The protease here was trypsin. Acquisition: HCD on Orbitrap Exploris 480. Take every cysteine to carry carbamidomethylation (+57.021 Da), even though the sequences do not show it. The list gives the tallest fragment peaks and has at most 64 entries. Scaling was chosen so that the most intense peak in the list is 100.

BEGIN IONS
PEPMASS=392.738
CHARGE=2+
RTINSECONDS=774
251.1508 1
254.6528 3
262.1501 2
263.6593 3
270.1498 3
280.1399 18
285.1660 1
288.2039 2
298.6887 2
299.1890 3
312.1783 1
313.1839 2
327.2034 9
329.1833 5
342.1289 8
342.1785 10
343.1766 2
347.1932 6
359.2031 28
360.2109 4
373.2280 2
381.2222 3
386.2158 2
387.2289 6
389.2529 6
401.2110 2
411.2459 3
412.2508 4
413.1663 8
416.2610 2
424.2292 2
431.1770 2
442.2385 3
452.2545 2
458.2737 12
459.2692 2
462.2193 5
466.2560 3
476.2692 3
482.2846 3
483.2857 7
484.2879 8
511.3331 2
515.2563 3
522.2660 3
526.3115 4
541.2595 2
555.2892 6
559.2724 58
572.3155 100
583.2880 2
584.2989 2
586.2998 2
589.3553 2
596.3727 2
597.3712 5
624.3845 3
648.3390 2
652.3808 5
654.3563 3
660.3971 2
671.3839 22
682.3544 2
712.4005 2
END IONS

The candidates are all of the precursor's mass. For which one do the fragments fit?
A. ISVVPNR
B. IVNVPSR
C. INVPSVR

(B)
Matched b and y ions by option: 2 for A, 6 for B and 3 for C.

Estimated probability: 98%
Assigned peaks:
y2	262.1501
b3	327.2034
y3-17	342.1785
y3	359.2031
y4	458.2737
y5-17	555.2892
y5	572.3155
y6-17	654.3563
y6	671.3839